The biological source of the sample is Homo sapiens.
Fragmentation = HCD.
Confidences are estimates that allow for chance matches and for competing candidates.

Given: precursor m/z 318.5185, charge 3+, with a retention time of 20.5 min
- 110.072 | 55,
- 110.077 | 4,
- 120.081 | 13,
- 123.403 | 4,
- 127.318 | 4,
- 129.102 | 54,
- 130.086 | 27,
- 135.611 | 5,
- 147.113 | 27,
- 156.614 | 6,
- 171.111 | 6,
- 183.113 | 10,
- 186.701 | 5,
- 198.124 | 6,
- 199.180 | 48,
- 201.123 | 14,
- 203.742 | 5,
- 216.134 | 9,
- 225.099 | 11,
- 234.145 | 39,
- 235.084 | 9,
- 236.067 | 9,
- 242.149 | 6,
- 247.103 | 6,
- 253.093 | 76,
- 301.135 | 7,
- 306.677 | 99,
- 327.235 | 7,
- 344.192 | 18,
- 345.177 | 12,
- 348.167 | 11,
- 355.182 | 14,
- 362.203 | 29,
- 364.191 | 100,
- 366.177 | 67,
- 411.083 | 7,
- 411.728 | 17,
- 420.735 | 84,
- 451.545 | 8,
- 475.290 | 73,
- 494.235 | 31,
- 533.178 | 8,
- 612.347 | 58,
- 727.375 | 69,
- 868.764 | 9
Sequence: LIDHLQSK
Confidence: almost certain
Elemental formula: C42H72N12O13 | Monoisotopic mass: 952.5342 Da | Explained intensity: 86% | Bond coverage: 7 of 7 | Species: Homo sapiens | Neutral mass: 952.534 Da | Order not shown by the fragments: none
Matched peaks: 364.191 y6^2, 306.677 y5^2, 420.735 y7^2, 253.093 internal DH, 475.290 y4, 727.375 y6, 366.177 internal IDH, 612.347 y5, 110.072 imm. H, 129.102 y1-H2O, 199.180 a2, 234.145 y2, 494.235 internal DHLQ, 362.203 y3, 147.113 y1, 130.086 y1-NH3, 344.192 y3-H2O, 411.728 y7-H2O^2, 355.182 y6-H2O^2, 345.177 y3-NH3, 225.099 internal DH-CO, 216.134 y2-H2O, 242.149 internal LQ